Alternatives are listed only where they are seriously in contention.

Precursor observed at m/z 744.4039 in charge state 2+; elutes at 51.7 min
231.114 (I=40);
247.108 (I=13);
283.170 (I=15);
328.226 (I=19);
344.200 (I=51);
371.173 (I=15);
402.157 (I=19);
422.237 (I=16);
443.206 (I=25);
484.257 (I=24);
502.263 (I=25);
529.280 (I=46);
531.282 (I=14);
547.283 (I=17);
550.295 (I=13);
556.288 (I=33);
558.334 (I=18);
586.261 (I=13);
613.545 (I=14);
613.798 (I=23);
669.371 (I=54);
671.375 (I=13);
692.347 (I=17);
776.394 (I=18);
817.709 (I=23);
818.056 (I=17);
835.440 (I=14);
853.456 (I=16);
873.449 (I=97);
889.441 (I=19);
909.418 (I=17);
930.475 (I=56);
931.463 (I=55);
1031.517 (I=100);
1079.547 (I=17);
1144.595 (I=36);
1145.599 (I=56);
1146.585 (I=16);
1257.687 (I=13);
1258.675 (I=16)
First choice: MVIITGPPE(cam)AQFK
Probability: 0.55
Alternatives: MVIITGPPEAQFK(cam) (0.05)
The site of the modification is ambiguous.
Marked peaks (first sequence):
231.114 b2
328.226 internal-IIT
344.200 b3
422.237 y3
558.334 b5
776.394 y6
873.449 y7
930.475 y8
1031.517 y9
1144.595 y10
1257.687 y11

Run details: Derived from Homo sapiens. The sample: strain: FreeStyle 293-F; material: cells; treatment: biotinylated GCGR antagonist; dose: 1 µM; time: 10 min. Proteins were cut into peptides with trypsin.